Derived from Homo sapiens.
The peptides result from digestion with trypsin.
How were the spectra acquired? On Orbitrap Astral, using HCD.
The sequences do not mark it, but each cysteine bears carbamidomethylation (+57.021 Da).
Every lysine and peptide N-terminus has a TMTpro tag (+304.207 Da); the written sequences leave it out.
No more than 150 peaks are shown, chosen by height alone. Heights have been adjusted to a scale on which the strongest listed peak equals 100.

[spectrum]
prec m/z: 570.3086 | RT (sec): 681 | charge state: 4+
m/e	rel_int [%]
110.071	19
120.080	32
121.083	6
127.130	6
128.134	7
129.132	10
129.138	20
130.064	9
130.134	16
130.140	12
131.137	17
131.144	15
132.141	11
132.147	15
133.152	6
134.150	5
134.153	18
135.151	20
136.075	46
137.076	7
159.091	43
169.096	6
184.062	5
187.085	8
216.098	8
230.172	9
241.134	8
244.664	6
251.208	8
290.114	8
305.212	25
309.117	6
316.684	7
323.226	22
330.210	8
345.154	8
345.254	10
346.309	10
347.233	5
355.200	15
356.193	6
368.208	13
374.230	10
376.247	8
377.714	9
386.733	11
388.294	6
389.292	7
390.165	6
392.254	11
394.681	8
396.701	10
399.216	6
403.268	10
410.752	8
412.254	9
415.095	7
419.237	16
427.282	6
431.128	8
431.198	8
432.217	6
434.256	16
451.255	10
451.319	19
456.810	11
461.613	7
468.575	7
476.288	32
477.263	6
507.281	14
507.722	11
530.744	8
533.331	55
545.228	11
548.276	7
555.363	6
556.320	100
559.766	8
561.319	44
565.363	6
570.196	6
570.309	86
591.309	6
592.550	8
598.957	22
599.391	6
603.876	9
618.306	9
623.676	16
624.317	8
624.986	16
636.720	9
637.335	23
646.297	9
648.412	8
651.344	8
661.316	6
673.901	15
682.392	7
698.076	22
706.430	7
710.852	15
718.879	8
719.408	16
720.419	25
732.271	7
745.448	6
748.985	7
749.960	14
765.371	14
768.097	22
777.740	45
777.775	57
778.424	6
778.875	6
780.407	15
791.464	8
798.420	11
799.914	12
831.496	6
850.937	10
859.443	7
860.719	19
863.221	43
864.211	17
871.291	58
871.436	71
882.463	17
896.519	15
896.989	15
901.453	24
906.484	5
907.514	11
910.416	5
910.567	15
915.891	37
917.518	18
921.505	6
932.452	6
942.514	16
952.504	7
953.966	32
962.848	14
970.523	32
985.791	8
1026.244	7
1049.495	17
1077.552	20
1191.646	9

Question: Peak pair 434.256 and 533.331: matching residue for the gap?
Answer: Here the gap is 99.075, a match for valine (V) with its residue mass of 99.068.

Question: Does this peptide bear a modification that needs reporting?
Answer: No.

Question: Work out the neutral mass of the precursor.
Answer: 2277.205 Da, i.e. (m/z − 1.00728) × 4.

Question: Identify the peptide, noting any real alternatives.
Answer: EVWYFGLHYVDNK
Chance of being right: 0.98

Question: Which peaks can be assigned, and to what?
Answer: Imm-H (110.071), Imm-F (120.080), Imm-F iso1 (121.083), reporter (127.130), reporter (128.134), reporter (129.132), reporter (129.138), reporter (130.134), reporter (130.140), reporter (131.137), reporter (131.144), reporter (132.141), reporter (132.147), reporter (133.152), reporter (134.150), reporter (134.153), reporter (135.151), Imm-Y (136.075), Imm-W (159.091), whole tag (305.212), b1 (434.256), y1 (451.319), b2 (533.331), y2 (565.363), prec⁴⁺ (570.309), b3 (719.408), y10²⁺ (780.407), b10²⁺ (799.914), b4 (882.463), y5 (942.514)

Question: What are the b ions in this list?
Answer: b1, b2, b3, b4 and b10.